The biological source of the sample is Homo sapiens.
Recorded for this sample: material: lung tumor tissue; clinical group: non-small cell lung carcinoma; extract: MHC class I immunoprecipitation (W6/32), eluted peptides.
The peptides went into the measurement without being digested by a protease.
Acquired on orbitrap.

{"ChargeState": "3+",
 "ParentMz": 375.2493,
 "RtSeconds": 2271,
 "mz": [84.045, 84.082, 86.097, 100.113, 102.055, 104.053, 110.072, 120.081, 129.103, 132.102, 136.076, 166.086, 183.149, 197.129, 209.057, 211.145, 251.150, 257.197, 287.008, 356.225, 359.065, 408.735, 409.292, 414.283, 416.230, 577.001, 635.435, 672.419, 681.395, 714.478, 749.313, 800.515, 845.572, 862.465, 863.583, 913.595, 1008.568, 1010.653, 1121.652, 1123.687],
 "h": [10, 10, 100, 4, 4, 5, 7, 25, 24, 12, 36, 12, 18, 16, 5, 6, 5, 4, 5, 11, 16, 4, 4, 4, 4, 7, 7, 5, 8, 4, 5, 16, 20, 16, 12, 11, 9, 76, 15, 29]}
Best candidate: LPIKKKHLF, probability 0.99
Modifications: none | Monoisotopic mass: 1122.7277 Da | Explained intensity: 55% | Protein's organism: Homo sapiens | Measured neutral mass: 1122.726 Da | Stretches of unproven order: none
Matched peaks: 166.086 [y1]; 416.230 [y3]; 672.419 [y5]; 800.515 [y6]; 913.595 [y7]; 1010.653 [y8]; 211.145 [b2]; 845.572 [b7]; 414.283 [b7-H2O(2+)]; 183.149 [a2]; 251.150 [HL internal]; 257.197 [KK internal]; 84.082 [immonium K-NH3]; 86.097 [immonium L/I]; 110.072 [immonium H]; 120.081 [immonium F]